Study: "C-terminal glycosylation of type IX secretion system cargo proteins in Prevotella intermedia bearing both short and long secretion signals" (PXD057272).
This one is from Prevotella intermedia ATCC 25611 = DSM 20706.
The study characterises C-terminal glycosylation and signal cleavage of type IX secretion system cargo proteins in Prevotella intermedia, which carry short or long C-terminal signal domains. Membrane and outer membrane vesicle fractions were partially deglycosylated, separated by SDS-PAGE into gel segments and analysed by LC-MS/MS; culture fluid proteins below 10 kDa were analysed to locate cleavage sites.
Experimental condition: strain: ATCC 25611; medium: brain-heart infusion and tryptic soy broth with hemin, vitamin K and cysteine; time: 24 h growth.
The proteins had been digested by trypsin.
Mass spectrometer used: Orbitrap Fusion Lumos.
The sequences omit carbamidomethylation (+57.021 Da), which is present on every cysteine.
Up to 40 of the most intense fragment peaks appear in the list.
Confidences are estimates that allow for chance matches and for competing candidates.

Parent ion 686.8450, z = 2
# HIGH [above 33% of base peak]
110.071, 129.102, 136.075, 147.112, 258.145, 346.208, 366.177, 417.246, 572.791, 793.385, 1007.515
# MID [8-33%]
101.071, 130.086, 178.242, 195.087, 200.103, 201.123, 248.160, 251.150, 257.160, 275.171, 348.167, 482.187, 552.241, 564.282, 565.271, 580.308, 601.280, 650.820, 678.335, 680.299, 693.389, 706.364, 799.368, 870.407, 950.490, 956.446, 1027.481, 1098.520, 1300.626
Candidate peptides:
* DLHGEQLYAAQK (almost certain)
PTMs: none
Mass error: -2.1 ppm
Bond coverage: 10 of 11
Residues whose order the peaks leave open: D1-L2
Fragment ions:
ion	m/z
Q immonium	101.071
H immonium	110.071
y1-H2O	129.102
y1-NH3	130.086
Y immonium	136.075
y1	147.112
int(HG)	195.087
int(AQ)	200.103
a2	201.123
int(LH)	251.150
y2-H2O	257.160
y2-NH3	258.145
y2	275.171
y3	346.208
b3-H2O	348.167
b3	366.177
y4	417.246
b5	552.241
y10-NH3^2+	564.282
y10^2+	572.791
y5	580.308
prec-NH3^2+	678.335
b6	680.299
y6	693.389
b7	793.385
y8	950.490
b8	956.446
y9	1007.515
b9	1027.481
b10	1098.520